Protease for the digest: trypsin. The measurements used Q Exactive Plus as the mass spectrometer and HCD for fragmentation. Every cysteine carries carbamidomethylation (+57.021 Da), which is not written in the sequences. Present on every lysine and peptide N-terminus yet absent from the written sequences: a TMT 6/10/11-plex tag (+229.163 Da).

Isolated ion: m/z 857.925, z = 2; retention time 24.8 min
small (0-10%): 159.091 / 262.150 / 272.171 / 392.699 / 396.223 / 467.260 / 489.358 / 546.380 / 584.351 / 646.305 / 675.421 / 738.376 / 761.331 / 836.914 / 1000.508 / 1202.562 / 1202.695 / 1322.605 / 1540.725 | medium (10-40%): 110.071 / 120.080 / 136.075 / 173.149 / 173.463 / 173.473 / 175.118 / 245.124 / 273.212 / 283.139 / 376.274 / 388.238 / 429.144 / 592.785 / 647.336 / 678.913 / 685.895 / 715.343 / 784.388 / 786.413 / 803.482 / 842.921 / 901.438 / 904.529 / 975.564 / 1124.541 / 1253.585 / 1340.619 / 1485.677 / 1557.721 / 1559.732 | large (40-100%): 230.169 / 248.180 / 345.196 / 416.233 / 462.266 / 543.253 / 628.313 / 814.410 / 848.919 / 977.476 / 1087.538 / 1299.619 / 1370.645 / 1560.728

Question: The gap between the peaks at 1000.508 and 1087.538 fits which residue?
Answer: gap=87.030; residue=serine (S); residue mass=87.032

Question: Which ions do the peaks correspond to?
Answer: 120.080 [immonium F], 136.075 [immonium Y], 175.118 [y1], 230.169 [whole tag], 245.124 [y2-17], 262.150 [y2], 345.196 [b1], 388.238 [a2], 416.233 [b2], 462.266 [y4], 592.785 [y10-18^2], 628.313 [b4], 715.343 [b5], 738.376 [y6], 786.413 [a6], 814.410 [b6], 848.919 [parent-18^2], 901.438 [y7], 977.476 [b7], 1000.508 [y8], 1087.538 [y9], 1124.541 [b8], 1202.562 [y10], 1253.585 [b9], 1299.619 [y11], 1322.605 [b10-18], 1340.619 [b10], 1370.645 [y12], 1540.725 [b12]

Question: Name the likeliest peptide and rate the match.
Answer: DAPN[+0.9840]SVYFESLSR, probability 0.99